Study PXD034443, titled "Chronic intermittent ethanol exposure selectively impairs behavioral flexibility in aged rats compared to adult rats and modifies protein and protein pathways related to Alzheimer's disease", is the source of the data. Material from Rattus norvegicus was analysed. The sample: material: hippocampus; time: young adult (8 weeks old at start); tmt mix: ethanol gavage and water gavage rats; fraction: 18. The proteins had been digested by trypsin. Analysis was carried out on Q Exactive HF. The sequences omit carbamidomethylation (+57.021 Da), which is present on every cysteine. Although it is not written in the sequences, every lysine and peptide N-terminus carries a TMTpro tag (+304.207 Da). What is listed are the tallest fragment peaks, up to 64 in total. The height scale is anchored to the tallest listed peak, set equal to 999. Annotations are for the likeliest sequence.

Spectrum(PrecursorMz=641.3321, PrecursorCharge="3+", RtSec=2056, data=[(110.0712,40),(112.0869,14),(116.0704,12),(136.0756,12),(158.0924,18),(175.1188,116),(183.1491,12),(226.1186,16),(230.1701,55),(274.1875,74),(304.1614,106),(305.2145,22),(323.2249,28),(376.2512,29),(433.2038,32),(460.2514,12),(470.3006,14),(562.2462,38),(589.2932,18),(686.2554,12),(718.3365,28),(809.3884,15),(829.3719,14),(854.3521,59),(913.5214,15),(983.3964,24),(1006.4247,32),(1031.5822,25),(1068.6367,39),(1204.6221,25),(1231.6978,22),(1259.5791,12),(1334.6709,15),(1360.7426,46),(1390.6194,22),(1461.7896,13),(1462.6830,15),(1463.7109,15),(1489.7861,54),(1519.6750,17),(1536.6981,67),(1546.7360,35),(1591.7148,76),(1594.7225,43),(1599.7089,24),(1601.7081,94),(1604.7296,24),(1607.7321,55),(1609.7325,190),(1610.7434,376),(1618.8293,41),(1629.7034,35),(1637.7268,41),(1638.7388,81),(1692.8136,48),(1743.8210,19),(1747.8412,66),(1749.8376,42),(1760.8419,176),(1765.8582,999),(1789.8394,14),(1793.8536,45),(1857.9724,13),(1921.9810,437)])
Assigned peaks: y1 +R = 175.1188; y2 +E = 304.1614; y3 +E = 433.2038; y4 +E = 562.2462; y6 +YE = 854.3521; y7 +E = 983.3964; y9 +MK = 1546.7360; b1 +A = 376.2512; b3++ +MK = 470.3006; b4 +E = 1068.6367; b5 +Y = 1231.6978; b6 +E = 1360.7426; b7 +E = 1489.7861; b8 +E = 1618.8293; y1-NH3 = 158.0924; a7 = 1461.7896; precursor = 1921.9810; imm. R-NH3 = 112.0869; imm. Y = 136.0756; tag ion = 305.2145
Best candidate: AMKEYEEEER (confidence 99%)
Mods: only the fixed ones
Calculated monoisotopic mass: 1920.9748 Da
Matched intensity: 28%
Bonds covered: 8 of 9
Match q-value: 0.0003
Source protein: Hsp90 co-chaperone Cdc37 (Cdc37, Q63692)
Residues: 275-284
Taxon: Rattus norvegicus
Observed mass: 1920.974 Da
Order not fixed by the main ion series: M2-K3